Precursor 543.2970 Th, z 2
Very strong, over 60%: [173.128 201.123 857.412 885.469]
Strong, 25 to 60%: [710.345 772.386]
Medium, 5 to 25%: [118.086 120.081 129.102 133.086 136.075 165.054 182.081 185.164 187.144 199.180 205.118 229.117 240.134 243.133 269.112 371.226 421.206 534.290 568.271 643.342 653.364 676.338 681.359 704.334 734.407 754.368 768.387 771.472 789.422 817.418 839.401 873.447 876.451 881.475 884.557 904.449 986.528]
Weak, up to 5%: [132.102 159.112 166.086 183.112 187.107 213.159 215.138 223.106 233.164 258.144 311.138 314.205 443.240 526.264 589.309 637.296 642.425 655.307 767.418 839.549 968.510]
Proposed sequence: SLIEKYFSV
Conf.: 99%
Monoisotopic mass: 1084.5805 Da | Share of listed intensity explained: 53% | Bonds covered: 6 of 8 | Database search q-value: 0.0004 | Observed mass: 1084.579 Da
Interpreted peaks: 173.128: a2, 201.123: b2, 885.469: y7, 772.386: y6, 643.342: y5, 120.081: Imm-F, 534.290: prec-H2O 2+, 205.118: y2, 136.075: Imm-Y, 734.407: b6, 118.086: y1, 881.475: b7, 371.226: internal-IEK, 754.368: y6-H2O, 421.206: internal-EKY, 243.133: internal-IE, 240.134: internal-EK-H2O, 443.240: y7 2+, 215.138: internal-IE-CO, 258.144: internal-EK, 314.205: b3, 968.510: b8, 183.112: b2-H2O, 187.107: y2-H2O, 311.138: internal-YF, 526.264: internal-KYFS

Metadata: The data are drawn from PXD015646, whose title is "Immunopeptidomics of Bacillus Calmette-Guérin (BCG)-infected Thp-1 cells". Digestion enzyme: none used. Instrument | Orbitrap Fusion Lumos.